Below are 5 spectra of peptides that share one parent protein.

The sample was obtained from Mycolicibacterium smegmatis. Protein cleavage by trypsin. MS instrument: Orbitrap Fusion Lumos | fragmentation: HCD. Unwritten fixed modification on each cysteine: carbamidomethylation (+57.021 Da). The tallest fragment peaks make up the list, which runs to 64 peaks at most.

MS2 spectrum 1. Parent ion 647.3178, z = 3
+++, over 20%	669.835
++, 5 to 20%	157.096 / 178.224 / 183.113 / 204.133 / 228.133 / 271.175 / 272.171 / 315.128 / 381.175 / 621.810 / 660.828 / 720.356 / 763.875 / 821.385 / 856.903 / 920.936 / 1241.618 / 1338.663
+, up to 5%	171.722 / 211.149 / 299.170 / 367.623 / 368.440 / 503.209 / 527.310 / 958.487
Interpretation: VGAADSTPPADWDKPLDGK [very high]
Annotated peaks: 157.10 -> b2, 204.13 -> y2, 228.13 -> b3, 271.18 -> a4, 299.17 -> b4, 315.13 -> internal GAAD, 381.18 -> internal PPAD, 660.83 -> y12-H2O 2+, 669.84 -> y12 2+, 720.36 -> y13 2+, 763.88 -> y14 2+, 821.39 -> y15 2+, 856.90 -> y16 2+, 920.94 -> y18 2+, 958.49 -> y8, 1241.62 -> y11, 1338.66 -> y12

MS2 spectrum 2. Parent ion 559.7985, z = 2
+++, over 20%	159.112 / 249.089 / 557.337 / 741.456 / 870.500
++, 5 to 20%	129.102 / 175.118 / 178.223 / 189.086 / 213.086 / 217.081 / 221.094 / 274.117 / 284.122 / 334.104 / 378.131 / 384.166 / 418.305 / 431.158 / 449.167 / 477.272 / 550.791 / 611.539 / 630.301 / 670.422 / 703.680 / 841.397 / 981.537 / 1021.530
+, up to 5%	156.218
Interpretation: M[Oxidation]TEAIPLATR [very high]
Annotated peaks: 175.12 -> y1, 221.09 -> a2, 249.09 -> b2, 378.13 -> b3, 431.16 -> b4-H2O, 449.17 -> b4, 477.27 -> y9-H2O 2+, 550.79 -> parent-H2O 2+, 557.34 -> y5, 670.42 -> y6, 741.46 -> y7, 870.50 -> y8

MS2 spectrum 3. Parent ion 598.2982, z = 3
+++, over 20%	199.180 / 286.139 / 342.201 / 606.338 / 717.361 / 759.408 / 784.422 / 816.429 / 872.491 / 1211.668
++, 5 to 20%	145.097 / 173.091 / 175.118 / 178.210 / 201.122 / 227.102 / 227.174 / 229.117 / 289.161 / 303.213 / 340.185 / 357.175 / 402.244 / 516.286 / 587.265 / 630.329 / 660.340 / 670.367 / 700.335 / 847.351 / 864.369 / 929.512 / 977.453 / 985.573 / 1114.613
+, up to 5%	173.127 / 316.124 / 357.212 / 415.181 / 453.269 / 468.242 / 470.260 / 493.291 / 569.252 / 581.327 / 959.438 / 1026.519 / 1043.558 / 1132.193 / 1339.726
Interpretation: TALADDYNLVSNNIGGR [very high]
Annotated peaks: 145.10 -> a2, 173.09 -> b2, 175.12 -> y1, 289.16 -> y3, 316.12 -> internal SNN, 357.21 -> b4, 402.24 -> y4, 415.18 -> internal LADD, 516.29 -> y5, 569.25 -> b6-H2O, 587.27 -> b6, 630.33 -> y6, 700.34 -> y7-NH3, 717.36 -> y7, 816.43 -> y8, 847.35 -> b8-NH3, 864.37 -> b8, 929.51 -> y9, 959.44 -> b9-H2O, 977.45 -> b9, 1026.52 -> y10-NH3, 1043.56 -> y10
Probably co-isolated: LIDLGAPEIIVNNEKR (3+, m/z 598.68): 227.17 -> b2, 303.21 -> y2, 342.20 -> b3, 660.34 -> y5, 759.41 -> y6, 872.49 -> y7, 985.57 -> y8, 1114.61 -> y9, 1211.67 -> y10, 1339.73 -> y12

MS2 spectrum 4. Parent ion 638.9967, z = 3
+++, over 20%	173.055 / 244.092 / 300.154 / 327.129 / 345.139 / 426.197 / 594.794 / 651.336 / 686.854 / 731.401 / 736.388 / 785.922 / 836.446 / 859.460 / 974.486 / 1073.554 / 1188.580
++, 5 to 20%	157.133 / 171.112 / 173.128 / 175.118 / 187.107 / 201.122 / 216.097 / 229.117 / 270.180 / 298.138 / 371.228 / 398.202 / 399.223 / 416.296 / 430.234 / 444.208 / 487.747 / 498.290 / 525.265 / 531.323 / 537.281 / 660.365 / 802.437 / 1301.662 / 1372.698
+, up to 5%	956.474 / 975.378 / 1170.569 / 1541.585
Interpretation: DGATVVAIDVDGAAEDLKR [very high]
Annotated peaks: 171.11 -> internal VA, 173.06 -> b2, 173.13 -> internal TV-CO, 175.12 -> y1, 201.12 -> internal TV, 216.10 -> a3, 229.12 -> internal ID, 244.09 -> b3, 270.18 -> internal VVA, 300.15 -> internal AID, 327.13 -> b4-H2O, 345.14 -> b4, 371.23 -> internal ATVV, 399.22 -> internal VAID, 416.30 -> y3, 426.20 -> b5-H2O, 430.23 -> y8 2+, 444.21 -> b5, 487.75 -> y9 2+, 525.27 -> b6-H2O, 531.32 -> y4, 537.28 -> y10 2+, 594.79 -> y11 2+, 651.34 -> y12 2+, 660.37 -> y5, 686.85 -> y13 2+, 731.40 -> y6, 736.39 -> y14 2+, 785.92 -> y15 2+, 802.44 -> y7, 836.45 -> y16 2+, 859.46 -> y8, 956.47 -> y9-H2O, 974.49 -> y9, 1073.55 -> y10, 1170.57 -> y11-H2O, 1188.58 -> y11, 1301.66 -> y12, 1372.70 -> y13

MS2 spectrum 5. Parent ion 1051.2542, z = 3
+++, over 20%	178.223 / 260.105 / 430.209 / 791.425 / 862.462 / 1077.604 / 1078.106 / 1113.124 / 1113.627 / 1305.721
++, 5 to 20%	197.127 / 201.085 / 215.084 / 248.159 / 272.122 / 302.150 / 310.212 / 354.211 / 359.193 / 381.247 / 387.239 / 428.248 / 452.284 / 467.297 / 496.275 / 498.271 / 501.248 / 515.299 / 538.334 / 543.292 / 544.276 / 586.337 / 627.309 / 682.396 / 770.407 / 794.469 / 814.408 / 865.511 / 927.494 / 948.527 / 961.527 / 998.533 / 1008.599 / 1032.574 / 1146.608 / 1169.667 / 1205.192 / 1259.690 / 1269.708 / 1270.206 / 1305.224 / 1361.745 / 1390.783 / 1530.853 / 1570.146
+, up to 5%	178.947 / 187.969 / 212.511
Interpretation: AGMIGLAEALAPVLADKGITINAVAPGFIETK [very high]
Annotated peaks: 197.13 -> internal PV, 201.09 -> internal AE, 248.16 -> y2, 260.11 -> b3, 272.12 -> internal AEA, 302.15 -> internal GMI, 310.21 -> internal PVL, 359.19 -> y3-H2O, 381.25 -> internal LAPV, 428.25 -> internal LADK, 430.21 -> b5, 496.28 -> internal PVLAD, 515.30 -> a6, 543.29 -> b6, 544.28 -> internal PGFIE, 791.43 -> y7, 814.41 -> b9, 862.46 -> y8, 927.49 -> b10, 961.53 -> y9, 998.53 -> b11, 1032.57 -> y10, 1077.60 -> y21 2+, 1078.11 -> y21 2+ isotope, 1113.12 -> y22 2+, 1113.63 -> y22 2+ isotope, 1146.61 -> y11, 1169.67 -> y23 2+, 1205.19 -> y24 2+, 1259.69 -> y12, 1269.71 -> y25 2+, 1270.21 -> y25 2+ isotope, 1305.22 -> y26 2+, 1305.72 -> y26 2+ isotope, 1530.85 -> y15

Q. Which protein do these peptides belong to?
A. 3-oxoacyl-acyl-carrier protein reductase FabG4 (fabG4, I7G1P3).

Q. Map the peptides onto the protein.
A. TALADDYNLVSNNIGGR (58-74), VGAADSTPPADWDKPLDGK (192-210), DGATVVAIDVDGAAEDLKR (232-250), AGMIGLAEALAPVLADKGITINAVAPGFIETK (361-392), MTEAIPLATR (393-402).

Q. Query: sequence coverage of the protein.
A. The peptides include 97 of the 450 residues of the protein (22%).